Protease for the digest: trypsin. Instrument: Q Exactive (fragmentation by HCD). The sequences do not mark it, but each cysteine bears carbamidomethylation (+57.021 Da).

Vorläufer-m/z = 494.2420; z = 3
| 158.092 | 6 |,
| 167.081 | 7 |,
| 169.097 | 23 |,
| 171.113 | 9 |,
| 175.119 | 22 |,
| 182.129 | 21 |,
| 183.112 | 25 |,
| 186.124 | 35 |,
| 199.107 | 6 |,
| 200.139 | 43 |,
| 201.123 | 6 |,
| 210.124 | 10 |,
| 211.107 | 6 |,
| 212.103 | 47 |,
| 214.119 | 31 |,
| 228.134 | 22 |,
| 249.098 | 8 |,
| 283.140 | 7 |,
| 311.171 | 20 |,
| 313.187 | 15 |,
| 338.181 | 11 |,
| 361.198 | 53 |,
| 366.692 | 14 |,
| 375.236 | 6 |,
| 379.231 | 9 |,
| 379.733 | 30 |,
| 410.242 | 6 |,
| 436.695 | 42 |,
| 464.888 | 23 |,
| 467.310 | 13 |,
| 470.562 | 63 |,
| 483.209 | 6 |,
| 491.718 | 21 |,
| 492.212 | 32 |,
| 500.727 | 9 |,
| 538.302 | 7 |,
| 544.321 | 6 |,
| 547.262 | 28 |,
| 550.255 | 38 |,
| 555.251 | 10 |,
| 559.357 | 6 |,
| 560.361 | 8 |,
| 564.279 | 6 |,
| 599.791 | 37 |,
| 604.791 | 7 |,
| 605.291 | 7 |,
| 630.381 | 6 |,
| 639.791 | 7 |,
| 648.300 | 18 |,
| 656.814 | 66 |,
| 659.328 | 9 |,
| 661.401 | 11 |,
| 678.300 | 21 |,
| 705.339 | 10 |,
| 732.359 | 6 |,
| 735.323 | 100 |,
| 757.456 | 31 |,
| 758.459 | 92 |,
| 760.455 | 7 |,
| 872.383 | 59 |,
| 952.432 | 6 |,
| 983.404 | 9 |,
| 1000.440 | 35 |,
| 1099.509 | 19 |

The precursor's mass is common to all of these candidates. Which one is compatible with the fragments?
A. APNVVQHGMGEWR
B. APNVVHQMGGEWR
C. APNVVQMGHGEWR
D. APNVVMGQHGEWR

A; APNVVQHGMGEWR.

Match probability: 0.99
Assignments: 175.119 is y1+ | 361.198 is y2+ | 547.262 is y4+ | 678.300 is y5+ | 735.323 is y6+ | 872.383 is y7+ | 436.695 is y7++ | 1000.440 is y8+ | 500.727 is y8++ | 1099.509 is y9+ | 550.255 is y9++ | 599.791 is y10++ | 656.814 is y11++ | 705.339 is y12++ | 470.562 is y12+++ | 169.097 is b2+ | 283.140 is b3+ | 158.092 is y1-NH3+ | 491.718 is y8-H2O++ | 492.212 is y8-NH3++ | 648.300 is y11-NH3++ | 186.124 is internal NV-CO | 200.139 is internal VQ-CO | 212.103 is internal PN | 214.119 is internal NV | 228.134 is internal VQ | 311.171 is internal PNV | 313.187 is internal NVV | 410.242 is internal PNVV | 538.302 is internal PNVVQ